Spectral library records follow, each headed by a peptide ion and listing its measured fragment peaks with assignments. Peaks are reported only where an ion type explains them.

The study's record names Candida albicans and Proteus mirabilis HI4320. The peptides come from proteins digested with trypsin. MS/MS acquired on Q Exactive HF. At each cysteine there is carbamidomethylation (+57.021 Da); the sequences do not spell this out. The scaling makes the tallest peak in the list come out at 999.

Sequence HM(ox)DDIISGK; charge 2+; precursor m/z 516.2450
129.102 999 y1-H2O
130.086 560 y1-NH3
147.113 538 y1
186.124 194 y2-H2O
187.107 126 y2-NH3
204.134 320 y2
221.104 267 b2-CH4SO
285.101 170 b2
291.166 626 y3
344.147 112 int DDI
378.096 211 int M(ox)DD
404.251 97 y4
451.156 288 b4-CH4SO
564.241 172 b5-CH4SO
600.247 166 a5
628.235 193 b5
Estimated confidence: very strong, 99%

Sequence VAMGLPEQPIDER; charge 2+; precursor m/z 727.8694
143.118 179 a2
161.074 61 int MG-CO
171.112 243 b2
175.119 357 y1
189.069 81 int MG
199.108 83 int PE-CO
203.084 93 int AM
227.102 155 int PE
260.106 210 int AMG
302.152 80 b3
304.161 669 y2
355.162 168 int PEQ
359.172 113 b4
373.189 81 int AMGL
629.322 258 y5
740.351 64 y6-NH3
757.378 100 y6
983.478 999 y8
1153.561 107 y10
1284.603 93 y11
Estimated confidence: very strong, 99%